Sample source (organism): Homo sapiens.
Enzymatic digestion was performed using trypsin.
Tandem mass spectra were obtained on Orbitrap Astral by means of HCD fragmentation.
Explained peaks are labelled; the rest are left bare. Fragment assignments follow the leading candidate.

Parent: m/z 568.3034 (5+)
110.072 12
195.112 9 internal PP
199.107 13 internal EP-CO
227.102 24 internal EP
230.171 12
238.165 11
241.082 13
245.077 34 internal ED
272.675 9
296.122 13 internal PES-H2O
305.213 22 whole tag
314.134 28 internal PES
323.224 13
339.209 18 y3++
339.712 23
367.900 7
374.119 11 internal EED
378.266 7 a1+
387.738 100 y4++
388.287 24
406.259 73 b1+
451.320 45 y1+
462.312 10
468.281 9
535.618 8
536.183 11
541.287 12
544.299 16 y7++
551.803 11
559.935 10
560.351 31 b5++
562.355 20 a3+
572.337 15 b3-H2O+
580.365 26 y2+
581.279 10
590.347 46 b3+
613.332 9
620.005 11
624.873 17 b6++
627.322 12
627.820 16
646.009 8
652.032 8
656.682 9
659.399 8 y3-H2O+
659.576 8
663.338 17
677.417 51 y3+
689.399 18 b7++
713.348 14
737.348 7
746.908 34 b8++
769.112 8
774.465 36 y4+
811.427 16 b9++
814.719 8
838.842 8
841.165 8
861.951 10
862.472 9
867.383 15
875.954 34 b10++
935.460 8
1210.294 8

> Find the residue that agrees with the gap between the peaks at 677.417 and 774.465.
The spacing comes out at 97.048. That corresponds to proline (P), residue mass 97.053.

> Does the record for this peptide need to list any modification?
Yes; a TMTpro tag on the N-terminus, a TMTpro tag on K5 and a TMTpro tag on K17.

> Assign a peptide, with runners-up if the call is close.
(tmtpro)-TPSPK(tmtpro)EEDEEPESPPEK(tmtpro)
Confidence in the match: secure, 99%

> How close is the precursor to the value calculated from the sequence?
The deviation from the calculated m/z of 568.3033 is +0.2 ppm.